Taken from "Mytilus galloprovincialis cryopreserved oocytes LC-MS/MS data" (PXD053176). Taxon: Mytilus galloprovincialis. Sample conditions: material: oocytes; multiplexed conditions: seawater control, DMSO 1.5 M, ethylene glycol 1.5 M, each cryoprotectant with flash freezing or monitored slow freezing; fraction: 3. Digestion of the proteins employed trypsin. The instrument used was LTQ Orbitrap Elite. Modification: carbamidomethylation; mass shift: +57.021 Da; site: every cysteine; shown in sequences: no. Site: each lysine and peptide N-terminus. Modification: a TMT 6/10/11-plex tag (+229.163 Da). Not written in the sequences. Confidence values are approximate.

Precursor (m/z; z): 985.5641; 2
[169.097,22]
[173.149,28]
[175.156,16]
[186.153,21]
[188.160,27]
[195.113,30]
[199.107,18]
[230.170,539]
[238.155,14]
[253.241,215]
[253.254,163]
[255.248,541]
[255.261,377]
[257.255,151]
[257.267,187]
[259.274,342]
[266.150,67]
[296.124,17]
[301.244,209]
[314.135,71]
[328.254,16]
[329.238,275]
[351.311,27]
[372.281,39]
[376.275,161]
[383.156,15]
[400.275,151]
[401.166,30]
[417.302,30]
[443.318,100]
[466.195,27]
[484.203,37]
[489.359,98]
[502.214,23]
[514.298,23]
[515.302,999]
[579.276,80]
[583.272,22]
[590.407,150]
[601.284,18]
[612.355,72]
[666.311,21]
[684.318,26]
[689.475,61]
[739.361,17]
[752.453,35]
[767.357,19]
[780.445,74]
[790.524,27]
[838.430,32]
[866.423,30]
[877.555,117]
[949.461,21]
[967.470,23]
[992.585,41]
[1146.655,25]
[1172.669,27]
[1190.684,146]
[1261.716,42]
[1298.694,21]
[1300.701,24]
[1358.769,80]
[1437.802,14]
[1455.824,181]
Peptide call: VADPPAPTDSTVTLK
Confidence: 0.99
Molecular formula: C82[13C]8H150N18[15N]2O28 | Calculated monoisotopic mass: 1969.1138 Da | Precursor error: -0.1 ppm | Explained intensity: 60% | Bond coverage: 13 of 14 | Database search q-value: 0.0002 | Neutral mass: 1969.114 Da | Order not fixed by the main ion series: P7-T8
Matched peaks: 515.302 = b3, 230.170 = tag ion, 329.238 = b1, 301.244 = a1, 1455.824 = y12, 376.275 = y1, 400.275 = b2, 590.407 = y3, 1190.684 = y9, 877.555 = y6, 489.359 = y2, 1358.769 = y11, 579.276 = PPAPTD internal, 780.445 = b6, 612.355 = b4, 314.135 = PTD internal, 266.150 = PPA internal, 689.475 = y4, 1261.716 = y10, 992.585 = y7, 372.281 = a2, 752.453 = a6, 401.166 = PTDS internal, 195.113 = PP internal, 790.524 = y5, 1172.669 = y9-H2O, 502.214 = PTDST internal, 169.097 = PA internal, 601.284 = PTDSTV internal, 199.107 = PT internal, 296.124 = PTD-H2O internal, 1437.802 = y12-H2O